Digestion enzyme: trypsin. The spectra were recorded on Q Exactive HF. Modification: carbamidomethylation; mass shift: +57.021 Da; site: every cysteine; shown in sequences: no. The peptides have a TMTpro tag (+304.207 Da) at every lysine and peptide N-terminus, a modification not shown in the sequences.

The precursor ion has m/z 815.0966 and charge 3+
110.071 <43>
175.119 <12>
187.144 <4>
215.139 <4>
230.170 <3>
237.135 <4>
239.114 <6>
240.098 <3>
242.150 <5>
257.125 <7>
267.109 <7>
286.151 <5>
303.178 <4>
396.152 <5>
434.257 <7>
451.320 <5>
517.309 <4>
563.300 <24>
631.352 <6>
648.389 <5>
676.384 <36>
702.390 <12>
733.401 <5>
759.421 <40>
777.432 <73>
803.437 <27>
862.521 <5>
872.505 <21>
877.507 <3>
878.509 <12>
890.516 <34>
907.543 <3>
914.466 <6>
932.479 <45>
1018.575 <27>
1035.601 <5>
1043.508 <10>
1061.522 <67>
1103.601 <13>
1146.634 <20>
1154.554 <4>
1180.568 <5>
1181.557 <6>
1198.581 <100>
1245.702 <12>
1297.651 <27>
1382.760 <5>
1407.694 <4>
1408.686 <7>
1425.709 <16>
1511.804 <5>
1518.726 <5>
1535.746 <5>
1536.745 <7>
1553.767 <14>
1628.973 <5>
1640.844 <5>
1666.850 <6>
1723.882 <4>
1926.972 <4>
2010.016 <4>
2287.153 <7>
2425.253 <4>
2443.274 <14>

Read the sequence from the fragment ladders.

Charge 3+ and m/z 815.0966 put the neutral mass of the precursor at 2442.268 Da.

y ions, from the C-terminus, starting at water plus a proton (19.018):
y1 175.119: +156.101 = R
y2 303.178: +128.059 = Q
y4 517.309: +214.131 = a gap that fits L/I + T (order open)
y5 631.352: +114.043 = N
y6 702.390: +71.038 = A
y7 803.437: +101.047 = T
y8 932.479: +129.042 = E
y9 1061.522: +129.043 = E
y10 1198.581: +137.059 = H
y11 1297.651: +99.070 = V
y12 1425.709: +128.058 = Q
y13 1553.767: +128.058 = Q
y14 1666.850: +113.083 = L/I
y? 2010.016: +343.166 = a gap of unknown composition
What is left from the last y ion to MH+: 433.26 = E with the terminal +304.21

b fragments, read from the N-terminus, starting with one proton (1.007):
b1 434.257: +433.250 = E with the terminal +304.21
b2 563.300: +129.043 = E
b3 676.384: +113.084 = L/I
b4 777.432: +101.048 = T
b5 890.516: +113.084 = L/I
b6 1018.575: +128.059 = Q
b7 1146.634: +128.059 = Q
b8 1245.702: +99.068 = V
b9 1382.760: +137.058 = H
b10 1511.804: +129.044 = E
b11 1640.844: +129.040 = E
b? 1926.972: +286.128 = a gap of unknown composition

From these steps alone: EELTLQQVHEETAN{214.131}QR. L stands for leucine or isoleucine, which have the same mass.

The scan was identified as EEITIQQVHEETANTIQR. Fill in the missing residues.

TI accounts for the 214.131 gap (calc. 214.132).
Calculated mass 2442.268 Da; observed 2442.268 Da.

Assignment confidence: 0.99
Assignments: 110.071 [Imm-H], 175.119 [y1], 187.144 [int IT-28], 215.139 [int IT], 237.135 [int VH], 239.114 [int HE-28], 242.150 [int IQ], 257.125 [int QQ], 267.109 [int HE], 286.151 [y2-17], 303.178 [y2], 396.152 [int HEE], 434.257 [b1], 517.309 [y4], 563.300 [b2], 631.352 [y5], 648.389 [a3], 676.384 [b3], 702.390 [y6], 759.421 [b4-18], 777.432 [b4], 803.437 [y7], 862.521 [a5], 872.505 [b5-18], 890.516 [b5], 914.466 [y8-18], 932.479 [y8], 1018.575 [b6], 1043.508 [y9-18], 1061.522 [y9], 1146.634 [b7], 1180.568 [y10-18], 1181.557 [y10-17], 1198.581 [y10], 1245.702 [b8], 1297.651 [y11], 1382.760 [b9], 1407.694 [y12-18], 1408.686 [y12-17], 1425.709 [y12], 1511.804 [b10], 1535.746 [y13-18], 1536.745 [y13-17], 1553.767 [y13], 1640.844 [b11], 1666.850 [y14], 1723.882 [b12-18], 1926.972 [b14], 2010.016 [y17], 2443.274 [precursor]